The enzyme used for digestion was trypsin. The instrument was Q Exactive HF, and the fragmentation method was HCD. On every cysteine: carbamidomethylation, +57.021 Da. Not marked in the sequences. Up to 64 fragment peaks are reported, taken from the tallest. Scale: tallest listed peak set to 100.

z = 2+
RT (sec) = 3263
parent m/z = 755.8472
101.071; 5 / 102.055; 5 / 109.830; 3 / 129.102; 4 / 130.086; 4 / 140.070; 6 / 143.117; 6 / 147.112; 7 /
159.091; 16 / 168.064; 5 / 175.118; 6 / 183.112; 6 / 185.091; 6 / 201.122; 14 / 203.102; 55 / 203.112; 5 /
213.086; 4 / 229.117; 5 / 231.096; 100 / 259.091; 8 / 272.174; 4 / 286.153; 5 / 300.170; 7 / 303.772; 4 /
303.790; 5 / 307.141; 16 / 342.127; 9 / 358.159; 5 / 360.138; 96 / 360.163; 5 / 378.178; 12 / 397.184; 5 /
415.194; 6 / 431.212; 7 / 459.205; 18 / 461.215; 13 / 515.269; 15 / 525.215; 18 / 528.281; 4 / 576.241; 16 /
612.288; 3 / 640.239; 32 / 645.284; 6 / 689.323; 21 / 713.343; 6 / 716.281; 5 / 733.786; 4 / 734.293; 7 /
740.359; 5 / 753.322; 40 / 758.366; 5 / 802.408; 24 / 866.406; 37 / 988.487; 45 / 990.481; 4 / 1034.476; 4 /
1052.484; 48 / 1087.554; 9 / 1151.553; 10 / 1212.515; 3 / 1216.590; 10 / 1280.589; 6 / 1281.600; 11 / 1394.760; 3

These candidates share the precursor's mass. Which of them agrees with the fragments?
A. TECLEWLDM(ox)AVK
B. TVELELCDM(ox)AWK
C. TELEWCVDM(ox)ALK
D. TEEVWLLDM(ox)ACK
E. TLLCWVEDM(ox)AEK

D (TEEVWLLDM(ox)ACK).

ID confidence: 0.99
Identified fragments: y1 = 147.11, y2 = 307.14, y3 = 378.18, y4 = 525.22, y5 = 640.24, y6 = 753.32, y7 = 866.41, y8 = 1052.48, y9 = 1151.55, y10 = 1280.59, b2 = 231.10, b3 = 360.14, b4 = 459.21, b5 = 645.28, b6 = 758.37, y1-H2O = 129.10, y1-NH3 = 130.09, y4-CH4SO = 461.22, y5-CH4SO = 576.24, y6-CH4SO = 689.32, y7-CH4SO = 802.41, y8-CH4SO = 988.49, y8-H2O = 1034.48, y9-CH4SO = 1087.55, y10-CH4SO = 1216.59, b2-H2O = 213.09, b3-H2O = 342.13, b6-H2O = 740.36, a2 = 203.10, a4 = 431.21, int. EV-CO = 201.12, int. EV = 229.12, int. EE = 259.09, int. WL-CO = 272.17, int. VW = 286.15, int. WL = 300.17, int. EEV = 358.16, int. EVW-H2O = 397.18, int. EVW = 415.19, int. EVWL = 528.28, imm. E = 102.06, imm. W = 159.09